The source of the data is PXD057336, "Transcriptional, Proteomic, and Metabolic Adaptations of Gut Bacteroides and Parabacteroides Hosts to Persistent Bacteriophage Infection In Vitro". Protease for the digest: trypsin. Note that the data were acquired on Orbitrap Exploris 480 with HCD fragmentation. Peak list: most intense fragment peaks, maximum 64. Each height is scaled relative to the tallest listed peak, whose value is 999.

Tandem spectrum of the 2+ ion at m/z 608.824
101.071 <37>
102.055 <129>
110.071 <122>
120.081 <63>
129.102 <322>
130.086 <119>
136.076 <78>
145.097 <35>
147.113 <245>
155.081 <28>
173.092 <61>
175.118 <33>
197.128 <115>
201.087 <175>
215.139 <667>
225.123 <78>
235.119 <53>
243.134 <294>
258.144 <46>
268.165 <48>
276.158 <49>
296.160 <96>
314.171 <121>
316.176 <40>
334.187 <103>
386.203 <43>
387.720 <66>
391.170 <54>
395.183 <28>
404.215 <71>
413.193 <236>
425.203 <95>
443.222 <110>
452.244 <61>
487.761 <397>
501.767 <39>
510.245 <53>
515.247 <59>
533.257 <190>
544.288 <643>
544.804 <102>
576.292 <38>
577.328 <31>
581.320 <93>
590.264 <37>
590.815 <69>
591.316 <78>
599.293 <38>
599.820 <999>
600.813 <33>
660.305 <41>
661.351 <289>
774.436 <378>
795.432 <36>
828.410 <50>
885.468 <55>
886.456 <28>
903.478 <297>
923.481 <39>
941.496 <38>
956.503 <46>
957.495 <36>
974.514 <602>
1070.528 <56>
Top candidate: ELAELKEQEK
Probability correct: 99%
Chemical formula: C52H89N13O20
Share of listed intensity explained: 73%
Backbone bonds with an ion: 8 of 9
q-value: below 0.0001
Fragment assignments: 147.113 y_1, 276.158 y_2, 404.215 y_3, 533.257 y_4, 661.351 y_5, 774.436 y_6, 387.720 y_6 2+, 903.478 y_7, 452.244 y_7 2+, 974.514 y_8, 487.761 y_8 2+, 243.134 b_2, 314.171 b_3, 941.496 b_8, 1070.528 b_9, 129.102 y_1-H2O, 130.086 y_1-NH3, 258.144 y_2-H2O, 386.203 y_3-H2O, 515.247 y_4-H2O, 885.468 y_7-H2O, 886.456 y_7-NH3, 956.503 y_8-H2O, 957.495 y_8-NH3, 225.123 b_2-H2O, 296.160 b_3-H2O, 425.203 b_4-H2O, 334.187 b_6-NH3 2+, 795.432 b_7-H2O, 923.481 b_8-H2O, 102.055 a_1, 215.139 a_2, 599.820 p-H2O 2+, 173.092 internal-AE-CO, 201.087 internal-AE, 101.071 Q immonium